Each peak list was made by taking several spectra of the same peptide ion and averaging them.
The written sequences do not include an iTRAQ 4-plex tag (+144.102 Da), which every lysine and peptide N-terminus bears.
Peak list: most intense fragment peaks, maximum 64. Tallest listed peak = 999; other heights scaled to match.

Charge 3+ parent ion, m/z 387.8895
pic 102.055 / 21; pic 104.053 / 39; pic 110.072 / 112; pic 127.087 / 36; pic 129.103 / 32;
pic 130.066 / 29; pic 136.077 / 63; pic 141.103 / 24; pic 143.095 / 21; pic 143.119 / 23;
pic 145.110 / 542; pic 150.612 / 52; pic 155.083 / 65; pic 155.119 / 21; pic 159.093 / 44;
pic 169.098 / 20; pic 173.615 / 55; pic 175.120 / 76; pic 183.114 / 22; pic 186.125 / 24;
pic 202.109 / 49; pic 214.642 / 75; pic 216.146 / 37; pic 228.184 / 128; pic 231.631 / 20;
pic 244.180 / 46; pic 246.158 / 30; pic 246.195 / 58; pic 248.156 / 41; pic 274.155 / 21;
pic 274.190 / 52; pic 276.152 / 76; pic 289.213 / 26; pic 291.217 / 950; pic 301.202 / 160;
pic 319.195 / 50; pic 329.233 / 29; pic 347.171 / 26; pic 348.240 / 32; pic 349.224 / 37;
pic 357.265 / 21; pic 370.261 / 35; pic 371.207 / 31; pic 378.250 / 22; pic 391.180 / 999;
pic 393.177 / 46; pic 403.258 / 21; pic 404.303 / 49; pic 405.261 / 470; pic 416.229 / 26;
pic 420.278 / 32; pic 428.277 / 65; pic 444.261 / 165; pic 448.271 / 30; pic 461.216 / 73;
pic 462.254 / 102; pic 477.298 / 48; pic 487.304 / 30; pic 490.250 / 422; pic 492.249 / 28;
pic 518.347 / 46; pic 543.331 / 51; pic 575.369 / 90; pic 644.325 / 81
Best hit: MDVPGLNK [99%]
Intensity explained: 64%; Backbone bonds with an ion: 7 of 7
Ions assigned: 104.053 immonium M; 127.087 int(PG-CO); 145.110 whole tag; 155.083 int(PG); 248.156 a1; 274.190 y1-NH3; 276.152 b1; 291.217 y1; 391.180 b2; 405.261 y2; 462.254 a3; 490.250 b3; 518.347 y3; 575.369 y4; 644.325 b5

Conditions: Sample species: Plasmodium falciparum. Peptide fragmentation: HCD.